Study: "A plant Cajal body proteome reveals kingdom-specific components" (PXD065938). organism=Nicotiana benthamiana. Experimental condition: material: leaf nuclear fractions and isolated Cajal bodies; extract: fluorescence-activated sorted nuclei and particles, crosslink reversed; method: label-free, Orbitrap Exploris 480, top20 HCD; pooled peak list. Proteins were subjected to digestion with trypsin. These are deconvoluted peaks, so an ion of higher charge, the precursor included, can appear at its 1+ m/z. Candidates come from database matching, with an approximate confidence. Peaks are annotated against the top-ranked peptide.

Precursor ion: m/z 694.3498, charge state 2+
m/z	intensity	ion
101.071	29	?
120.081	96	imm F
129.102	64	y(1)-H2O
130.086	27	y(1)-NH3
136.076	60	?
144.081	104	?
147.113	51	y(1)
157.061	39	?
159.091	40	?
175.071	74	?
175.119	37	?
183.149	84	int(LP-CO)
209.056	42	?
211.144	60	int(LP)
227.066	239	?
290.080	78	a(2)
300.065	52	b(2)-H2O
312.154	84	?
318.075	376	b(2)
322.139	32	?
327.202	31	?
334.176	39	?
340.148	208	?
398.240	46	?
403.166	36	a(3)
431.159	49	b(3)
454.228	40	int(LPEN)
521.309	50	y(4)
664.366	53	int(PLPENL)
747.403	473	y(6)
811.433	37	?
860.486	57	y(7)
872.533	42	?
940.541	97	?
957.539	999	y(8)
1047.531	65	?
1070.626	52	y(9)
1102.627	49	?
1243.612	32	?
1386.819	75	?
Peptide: (ac)-DC(cam)LPLPENLFK (prob. 85%) or something else (prob. 15%)
Mass error: -0.2 ppm
Intensity explained: 64%
Bond coverage: 6 of 10
Observed mass: 1386.685 Da
Stretches of unproven order: D1-C2, P6-E7, N8-F10